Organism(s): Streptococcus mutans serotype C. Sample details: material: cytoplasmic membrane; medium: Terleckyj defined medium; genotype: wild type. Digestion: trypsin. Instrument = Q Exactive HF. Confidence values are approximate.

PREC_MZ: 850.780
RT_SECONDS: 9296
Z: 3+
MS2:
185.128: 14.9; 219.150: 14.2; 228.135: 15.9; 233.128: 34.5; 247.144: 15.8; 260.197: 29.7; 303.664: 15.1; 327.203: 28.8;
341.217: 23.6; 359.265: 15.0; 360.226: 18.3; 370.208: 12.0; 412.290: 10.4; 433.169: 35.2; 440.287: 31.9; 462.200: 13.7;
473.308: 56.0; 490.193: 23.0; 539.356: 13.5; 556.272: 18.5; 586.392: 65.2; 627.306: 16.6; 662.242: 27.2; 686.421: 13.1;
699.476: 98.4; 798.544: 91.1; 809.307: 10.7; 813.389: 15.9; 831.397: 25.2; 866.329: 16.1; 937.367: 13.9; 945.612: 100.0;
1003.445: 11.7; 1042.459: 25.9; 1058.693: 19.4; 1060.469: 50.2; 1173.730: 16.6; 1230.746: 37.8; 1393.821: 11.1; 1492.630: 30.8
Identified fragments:
- 260.197: y2
- 359.265: y3
- 473.308: y4
- 586.392: y5
- 699.476: y6
- 798.544: y7
- 945.612: y8
- 1058.693: y9
- 1173.730: y10
- 1230.746: y11
- 185.128: b2
- 370.208: b4
- 556.272: b6
- 627.306: b7
- 831.397: b9
- 1003.445: b11
- 1060.469: b12
- 1492.630: b16
- 813.389: b9-H2O
- 1042.459: b12-H2O
- 219.150: int. FV-CO
- 228.135: int. IN
- 247.144: int. FV
- 327.203: int. INV
- 341.217: int. IIN
- 360.226: int. LFV
- 433.169: int. PYGD
- 440.287: int. VIIN
Hits:
#1 LAGQGEAGFN(deam)GGPYGDLFVIINVLK | fairly high
Modified residues: deamidation on N10
Backbone bonds with an ion: 17 of 24
Order not shown by the fragments: L1-A2, G3-Q4, G5-E6, G8-F9, N10-G11, P13-Y14, L24-K25